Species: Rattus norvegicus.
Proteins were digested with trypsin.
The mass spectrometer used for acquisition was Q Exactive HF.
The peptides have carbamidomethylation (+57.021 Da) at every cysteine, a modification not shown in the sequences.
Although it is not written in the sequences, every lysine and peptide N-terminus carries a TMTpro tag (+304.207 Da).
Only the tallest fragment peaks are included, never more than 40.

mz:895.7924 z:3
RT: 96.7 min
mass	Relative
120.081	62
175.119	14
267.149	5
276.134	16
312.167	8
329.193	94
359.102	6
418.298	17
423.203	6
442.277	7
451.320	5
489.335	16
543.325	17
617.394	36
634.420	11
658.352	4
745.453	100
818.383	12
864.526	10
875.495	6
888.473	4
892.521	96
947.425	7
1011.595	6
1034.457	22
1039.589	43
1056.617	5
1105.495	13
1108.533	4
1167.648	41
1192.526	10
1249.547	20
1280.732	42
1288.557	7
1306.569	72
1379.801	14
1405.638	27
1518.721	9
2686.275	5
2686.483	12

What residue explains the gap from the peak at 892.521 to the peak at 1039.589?
The spacing of 147.068 matches phenylalanine (F), whose residue mass is 147.068.

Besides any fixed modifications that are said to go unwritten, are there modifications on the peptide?
No, none.

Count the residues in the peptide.
It has 22 residues.

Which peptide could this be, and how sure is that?
IAQQFFQLVGGSASECDTIPGR
How sure: very high, 99%

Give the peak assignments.
ion	m/z
b4	745.45
b5	892.52
y3	329.19
y13	1306.57
imm(F)	120.08
b6	1039.59
b8	1280.73
b7	1167.65
b3	617.39
y14	1405.64
y9	1034.46
y12	1249.55
y5	543.33
b1	418.30
b2	489.34
QF internal	276.13
b9	1379.80
y1	175.12
y10	1105.50
y7	818.38
a5	864.53
y11	1192.53
y15	1518.72
y3-NH3	312.17
y4	442.28
y8	947.43
y13-H2O	1288.56
b5-NH3	875.50
QFF internal	423.20
a6	1011.60
y6	658.35

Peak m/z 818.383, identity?
The m/z 818.383 peak is y7, meaning the last 7 residues (CDTIPGR), charge 1+.

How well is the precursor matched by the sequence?
The error is 0.0 ppm, given a calculated m/z of 895.7924.